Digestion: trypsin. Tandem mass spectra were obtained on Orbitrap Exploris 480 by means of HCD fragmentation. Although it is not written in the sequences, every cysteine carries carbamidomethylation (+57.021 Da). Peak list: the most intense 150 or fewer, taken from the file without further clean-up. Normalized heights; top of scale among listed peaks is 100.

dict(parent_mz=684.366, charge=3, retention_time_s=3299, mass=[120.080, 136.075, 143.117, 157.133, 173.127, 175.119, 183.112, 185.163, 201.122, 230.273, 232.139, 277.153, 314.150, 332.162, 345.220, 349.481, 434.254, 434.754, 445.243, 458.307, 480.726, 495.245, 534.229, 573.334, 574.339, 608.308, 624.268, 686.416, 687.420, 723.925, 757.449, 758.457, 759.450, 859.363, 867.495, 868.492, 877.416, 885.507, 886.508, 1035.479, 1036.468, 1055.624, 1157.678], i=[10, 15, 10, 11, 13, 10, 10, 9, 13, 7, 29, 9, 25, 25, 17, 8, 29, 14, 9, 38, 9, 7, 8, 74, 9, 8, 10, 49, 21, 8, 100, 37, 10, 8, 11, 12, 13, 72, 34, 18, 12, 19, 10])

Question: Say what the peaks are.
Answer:
136.075	immonium Y
173.127	a2
175.119	y1
183.112	b2-H2O
201.122	b2
232.139	y2
277.153	internal-LY
314.150	b3-H2O
332.162	b3
345.220	y3
434.254	y8-H2O(2+)
434.754	y8-H2O(2+) 13C
445.243	b4
458.307	y4
573.334	y5
574.339	y5 13C
608.308	b5
686.416	y6
687.420	y6 13C
757.449	y7
758.457	y7 13C
867.495	y8-H2O
868.492	y8-NH3
877.416	b8-H2O
885.507	y8
886.508	y8 13C
1035.479	b10-H2O
1055.624	y10

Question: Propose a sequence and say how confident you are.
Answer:
  ISMLYEGTTGIQALDLLGR: secure, 99%

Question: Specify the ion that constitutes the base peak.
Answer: The signal at m/z 757.449 corresponds to y7, namely the last 7 residues (ALDLLGR), charge 1+.